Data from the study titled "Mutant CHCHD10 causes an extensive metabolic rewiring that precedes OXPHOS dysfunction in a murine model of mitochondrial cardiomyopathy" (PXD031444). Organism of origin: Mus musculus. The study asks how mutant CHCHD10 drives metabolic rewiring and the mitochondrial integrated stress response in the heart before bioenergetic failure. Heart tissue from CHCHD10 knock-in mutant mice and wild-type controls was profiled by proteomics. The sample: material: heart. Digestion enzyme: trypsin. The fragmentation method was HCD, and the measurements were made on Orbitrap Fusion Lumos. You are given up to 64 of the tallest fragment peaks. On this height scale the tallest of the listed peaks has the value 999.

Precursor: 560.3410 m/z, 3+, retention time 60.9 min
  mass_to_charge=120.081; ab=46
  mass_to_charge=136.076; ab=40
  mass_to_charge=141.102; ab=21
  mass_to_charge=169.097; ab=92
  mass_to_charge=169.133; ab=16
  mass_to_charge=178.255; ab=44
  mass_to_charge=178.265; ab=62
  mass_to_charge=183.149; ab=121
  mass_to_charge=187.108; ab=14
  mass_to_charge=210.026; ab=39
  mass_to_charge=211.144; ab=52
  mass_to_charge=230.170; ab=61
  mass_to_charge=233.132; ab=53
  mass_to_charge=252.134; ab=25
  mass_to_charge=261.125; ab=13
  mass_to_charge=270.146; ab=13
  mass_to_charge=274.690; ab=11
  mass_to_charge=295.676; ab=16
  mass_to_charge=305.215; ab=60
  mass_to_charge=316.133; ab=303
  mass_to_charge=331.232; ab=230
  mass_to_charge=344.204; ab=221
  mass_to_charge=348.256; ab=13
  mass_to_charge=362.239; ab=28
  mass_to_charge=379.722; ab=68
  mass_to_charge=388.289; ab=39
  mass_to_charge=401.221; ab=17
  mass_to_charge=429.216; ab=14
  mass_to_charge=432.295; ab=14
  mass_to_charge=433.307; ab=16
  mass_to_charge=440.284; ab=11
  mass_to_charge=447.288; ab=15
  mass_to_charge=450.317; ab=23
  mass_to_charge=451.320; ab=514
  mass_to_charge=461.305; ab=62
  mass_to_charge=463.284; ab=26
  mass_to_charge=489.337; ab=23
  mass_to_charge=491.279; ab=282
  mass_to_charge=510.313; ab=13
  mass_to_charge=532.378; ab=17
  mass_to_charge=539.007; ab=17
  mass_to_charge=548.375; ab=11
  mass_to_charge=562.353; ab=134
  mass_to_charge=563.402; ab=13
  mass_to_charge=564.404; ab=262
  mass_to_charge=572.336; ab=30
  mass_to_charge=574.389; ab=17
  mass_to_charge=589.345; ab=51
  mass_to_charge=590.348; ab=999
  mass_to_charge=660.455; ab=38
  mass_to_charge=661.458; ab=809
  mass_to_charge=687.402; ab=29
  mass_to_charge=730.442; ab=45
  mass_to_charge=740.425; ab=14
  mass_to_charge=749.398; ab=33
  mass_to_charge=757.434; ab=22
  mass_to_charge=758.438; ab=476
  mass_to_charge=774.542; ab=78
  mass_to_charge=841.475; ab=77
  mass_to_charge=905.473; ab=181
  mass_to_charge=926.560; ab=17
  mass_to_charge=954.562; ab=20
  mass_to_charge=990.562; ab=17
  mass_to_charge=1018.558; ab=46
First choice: (+304.21)-GEVPAM(+15.99)LPLK(+304.21)
Match confidence: 0.99
Modifications: a TMTpro tag on the N-terminus, oxidation on M6 and a TMTpro tag on K10; Elemental formula: C64[13C]14H133N13[15N]4O20S; Mass error: +1.6 ppm; Share of listed intensity explained: 82%; Backbone bonds with an ion: 9 of 9; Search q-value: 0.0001; Protein's organism: Mus musculus; Order taken from the database: none
Peaks accounted for: 141.102 int(PA-CO) | 169.097 int(PA) | 183.149 int(LP-CO) | 211.144 int(LP) | 233.132 int(M(+15.99)L-CO) | 261.125 int(M(+15.99)L) | 305.215 tag ion | 316.133 int(PAM(+15.99)) | 331.232 y3(2+) | 362.239 b1 | 429.216 int(PAM(+15.99)L) | 433.307 y1-H2O | 451.320 y1 | 463.284 a2 | 491.279 b2 | 539.007 precursor-CH4SO(3+) | 562.353 a3 | 564.404 y2 | 572.336 b3-H2O | 590.348 b3 | 661.458 y3 | 687.402 b4 | 730.442 a5 | 740.425 b5-H2O | 758.438 b5 | 774.542 y4 | 841.475 b6-CH4SO | 905.473 b6 | 954.562 b7-CH4SO | 990.562 a7 | 1018.558 b7